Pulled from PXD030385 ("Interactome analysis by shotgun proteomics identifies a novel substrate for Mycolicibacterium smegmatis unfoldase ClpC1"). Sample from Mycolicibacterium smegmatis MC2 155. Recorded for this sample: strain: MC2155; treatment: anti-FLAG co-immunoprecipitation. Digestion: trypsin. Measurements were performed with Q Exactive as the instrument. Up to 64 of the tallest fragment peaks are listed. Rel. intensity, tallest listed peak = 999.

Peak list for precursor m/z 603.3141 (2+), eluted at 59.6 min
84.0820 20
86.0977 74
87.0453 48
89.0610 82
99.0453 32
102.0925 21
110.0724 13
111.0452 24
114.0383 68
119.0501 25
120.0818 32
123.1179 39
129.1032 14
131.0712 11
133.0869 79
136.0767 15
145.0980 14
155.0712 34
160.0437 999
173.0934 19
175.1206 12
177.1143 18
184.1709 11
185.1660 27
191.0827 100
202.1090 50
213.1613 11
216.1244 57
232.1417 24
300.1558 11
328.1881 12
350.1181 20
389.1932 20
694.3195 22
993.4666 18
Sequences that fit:
* VLDALAEFDGR | fairly confident, 90%
PTMs: none; Theoretical neutral mass: 1204.6088 Da; Bond coverage: 5 of 10; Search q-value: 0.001; Observed mass: 1204.614 Da
Marked peaks: 86.0977 = imm. L/I, 120.0818 = imm. F, 185.1660 = a2, 232.1417 = y2, 694.3195 = y6, 993.4666 = y9, 175.1206 = y1, 328.1881 = b3, 213.1613 = b2